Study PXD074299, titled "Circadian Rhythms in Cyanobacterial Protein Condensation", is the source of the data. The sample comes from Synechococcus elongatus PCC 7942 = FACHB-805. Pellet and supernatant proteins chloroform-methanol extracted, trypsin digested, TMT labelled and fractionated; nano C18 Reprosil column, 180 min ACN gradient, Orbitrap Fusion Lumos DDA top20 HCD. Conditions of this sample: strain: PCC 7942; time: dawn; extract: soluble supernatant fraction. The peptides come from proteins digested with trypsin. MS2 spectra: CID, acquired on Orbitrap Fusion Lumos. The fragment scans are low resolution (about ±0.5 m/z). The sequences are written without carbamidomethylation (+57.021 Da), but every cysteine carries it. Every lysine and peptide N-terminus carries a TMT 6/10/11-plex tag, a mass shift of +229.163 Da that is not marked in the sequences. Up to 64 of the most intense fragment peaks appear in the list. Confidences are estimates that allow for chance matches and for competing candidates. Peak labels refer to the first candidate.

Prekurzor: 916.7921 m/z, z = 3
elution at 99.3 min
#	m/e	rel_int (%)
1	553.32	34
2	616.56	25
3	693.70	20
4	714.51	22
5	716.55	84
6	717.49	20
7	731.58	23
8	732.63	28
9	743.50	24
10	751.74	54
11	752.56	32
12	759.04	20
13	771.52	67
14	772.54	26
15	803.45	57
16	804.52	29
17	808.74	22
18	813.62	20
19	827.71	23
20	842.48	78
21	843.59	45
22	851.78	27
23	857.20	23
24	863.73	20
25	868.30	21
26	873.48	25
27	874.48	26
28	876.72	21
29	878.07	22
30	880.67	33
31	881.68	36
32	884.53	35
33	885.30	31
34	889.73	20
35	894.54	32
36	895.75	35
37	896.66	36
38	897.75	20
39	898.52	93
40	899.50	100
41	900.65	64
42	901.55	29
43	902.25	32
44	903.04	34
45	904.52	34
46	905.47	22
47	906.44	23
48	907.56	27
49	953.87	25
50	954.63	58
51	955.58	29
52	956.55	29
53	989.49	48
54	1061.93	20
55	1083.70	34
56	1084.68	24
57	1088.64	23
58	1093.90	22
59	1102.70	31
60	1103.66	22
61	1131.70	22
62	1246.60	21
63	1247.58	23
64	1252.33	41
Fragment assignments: b12^2 716.55 | y8 842.48 | y7 771.52 | b6 803.45 | b8 or b17^2 989.49 | y8 iso1 843.59 | b22^2 1252.33 | y10 1083.70 | y5 553.32 | y16^2 880.67 | b9 1102.70 | b6 iso1 804.52 | y9 955.58 | b7 874.48 | y7 iso1 772.54 | y10 iso1 1084.68 | b9 iso1 1103.66 | y11 1246.60
Best hit: GPNYAAADIEEAAYQLASMGLHAR (0.99)
Modifications: only the fixed ones
Precursor error: +0.2 ppm
Share of listed intensity explained: 34%
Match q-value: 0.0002
Protein match: Phospho-2-dehydro-3-deoxyheptonate aldolase (SEB0024, Q935X2)
Protein positions: 238-261
Taxon: Synechococcus elongatus
Observed mass: 2747.354 Da
Residues whose order the peaks leave open: G1-A6, E10-A12, S18-M19, G20-H22, A23-R24